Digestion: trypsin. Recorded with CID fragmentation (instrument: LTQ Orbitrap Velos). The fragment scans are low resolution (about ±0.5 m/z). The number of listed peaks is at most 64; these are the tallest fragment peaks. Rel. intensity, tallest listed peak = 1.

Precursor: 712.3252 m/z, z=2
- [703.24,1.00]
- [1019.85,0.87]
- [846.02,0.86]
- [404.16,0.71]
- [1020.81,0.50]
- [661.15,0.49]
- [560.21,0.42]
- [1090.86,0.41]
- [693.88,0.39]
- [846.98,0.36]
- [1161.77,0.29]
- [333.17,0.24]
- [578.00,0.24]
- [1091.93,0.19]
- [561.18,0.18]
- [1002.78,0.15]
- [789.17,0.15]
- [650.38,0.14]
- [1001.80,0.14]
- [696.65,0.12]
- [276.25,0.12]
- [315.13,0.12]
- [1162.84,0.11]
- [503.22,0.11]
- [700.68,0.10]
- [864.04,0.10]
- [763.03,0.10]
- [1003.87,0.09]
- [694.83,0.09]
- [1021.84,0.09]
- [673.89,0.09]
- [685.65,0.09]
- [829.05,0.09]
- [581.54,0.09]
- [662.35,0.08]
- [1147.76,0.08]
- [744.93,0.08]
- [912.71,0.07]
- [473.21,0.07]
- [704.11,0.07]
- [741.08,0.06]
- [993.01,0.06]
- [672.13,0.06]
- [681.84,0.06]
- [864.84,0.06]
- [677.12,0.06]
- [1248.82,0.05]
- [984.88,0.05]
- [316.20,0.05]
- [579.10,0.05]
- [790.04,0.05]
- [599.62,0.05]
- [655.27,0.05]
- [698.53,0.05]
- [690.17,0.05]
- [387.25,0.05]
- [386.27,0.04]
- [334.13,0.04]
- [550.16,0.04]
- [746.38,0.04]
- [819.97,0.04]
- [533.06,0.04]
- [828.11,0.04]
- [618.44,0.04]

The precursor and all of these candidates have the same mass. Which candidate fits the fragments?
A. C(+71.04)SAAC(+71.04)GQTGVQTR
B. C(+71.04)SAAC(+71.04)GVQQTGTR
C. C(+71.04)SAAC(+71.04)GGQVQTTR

C(+71.04)SAAC(+71.04)GQTGVQTR, listed as A. Match counts for b and y ions: 15 for A, 11 for B and 11 for C.

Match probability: 99%
Matched peaks:
276.25 → y2
315.13 → b3-18
333.17 → b3
404.16 → y3 or b4
503.22 → y4
550.16 → a5
560.21 → y5
561.18 → y5 iso1
578.00 → b5
579.10 → b5 iso1
661.15 → y6
703.24 → precursor-18^2+
746.38 → b7-17
763.03 → b7
789.17 → y7
790.04 → y7 iso1
864.04 → b8